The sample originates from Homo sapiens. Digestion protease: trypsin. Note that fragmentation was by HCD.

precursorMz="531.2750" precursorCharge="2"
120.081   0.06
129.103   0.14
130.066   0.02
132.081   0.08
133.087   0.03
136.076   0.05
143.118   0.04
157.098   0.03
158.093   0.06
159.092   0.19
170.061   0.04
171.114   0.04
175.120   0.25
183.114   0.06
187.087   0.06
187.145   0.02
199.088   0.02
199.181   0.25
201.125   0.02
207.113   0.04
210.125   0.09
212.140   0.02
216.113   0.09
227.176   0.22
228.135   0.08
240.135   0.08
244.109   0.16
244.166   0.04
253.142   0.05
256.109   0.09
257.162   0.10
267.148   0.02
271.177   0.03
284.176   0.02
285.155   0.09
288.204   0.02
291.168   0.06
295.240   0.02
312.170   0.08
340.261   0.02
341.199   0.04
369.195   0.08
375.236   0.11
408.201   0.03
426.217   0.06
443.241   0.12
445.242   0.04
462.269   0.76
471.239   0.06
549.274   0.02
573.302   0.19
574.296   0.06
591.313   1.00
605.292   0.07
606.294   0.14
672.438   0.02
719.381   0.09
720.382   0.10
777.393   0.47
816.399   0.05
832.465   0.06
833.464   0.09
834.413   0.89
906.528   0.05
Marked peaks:
175.120 y1 +R
288.204 y2 +L
375.236 y3 +S
462.269 y4 +S
591.313 y5 +E
777.393 y6 +W
834.413 y7 +G
228.135 b3 +GGL
285.155 b4 +G
471.239 b5 +W
158.093 y1-NH3
271.177 y2-NH3
445.242 y4-NH3
573.302 y5-H2O
816.399 y7-H2O
210.125 b3-H2O
267.148 b4-H2O
257.162 a4
443.241 a5
143.118 internal GL-CO
171.114 internal GL
183.114 internal SL-H2O
201.125 internal SL
216.113 internal GW-CO
244.109 internal GW
159.092 immonium W
Sequence: GGLGWESSLR (very high)
Modified residues: none
Molecular formula: C46H72N14O15
Monoisotopic mass: 1060.5302 Da
Precursor error: +5.0 ppm
Bond coverage: 7 of 9
From protein: DNA (cytosine-5)-methyltransferase 3A (DNMT3A, Q9Y6K1)
Location: 172-181
Protein's organism: Homo sapiens
Residues whose order the peaks leave open: G1-L3